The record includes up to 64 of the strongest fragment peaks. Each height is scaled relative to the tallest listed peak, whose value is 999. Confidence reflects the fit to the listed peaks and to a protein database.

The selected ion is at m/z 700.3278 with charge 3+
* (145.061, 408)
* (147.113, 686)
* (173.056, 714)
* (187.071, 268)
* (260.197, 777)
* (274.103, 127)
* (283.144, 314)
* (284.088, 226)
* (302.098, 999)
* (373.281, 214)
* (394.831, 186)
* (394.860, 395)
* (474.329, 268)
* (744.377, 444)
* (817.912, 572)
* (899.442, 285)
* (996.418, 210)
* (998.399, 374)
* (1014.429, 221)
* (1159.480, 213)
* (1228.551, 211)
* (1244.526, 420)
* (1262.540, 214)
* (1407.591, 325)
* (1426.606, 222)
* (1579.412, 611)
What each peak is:
b3: 302.098
y2: 260.197
b2: 173.056
y1: 147.113
y14^2+: 817.912
y13^2+: 744.377
a2: 145.061
y15^2+: 899.442
GE internal: 187.071
y4: 474.329
b3-18: 284.088
y3: 373.281
a3: 274.103
Rank 1: DGEYFVEH[Carbamidomethyl]DGGNTFTILK
Conf.: 20%
Lower-ranked matches: DGEYFVEHD[Carbamidomethyl]GGNTFTILK, probability 10%; DGEYFVE[Carbamidomethyl]HDGGNTFTILK, probability 5%; another sequence or form, probability 65%
Too few site-determining ions to place the modification firmly.

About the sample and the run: Origin (species): Rattus norvegicus. The proteins underwent trypsin digestion.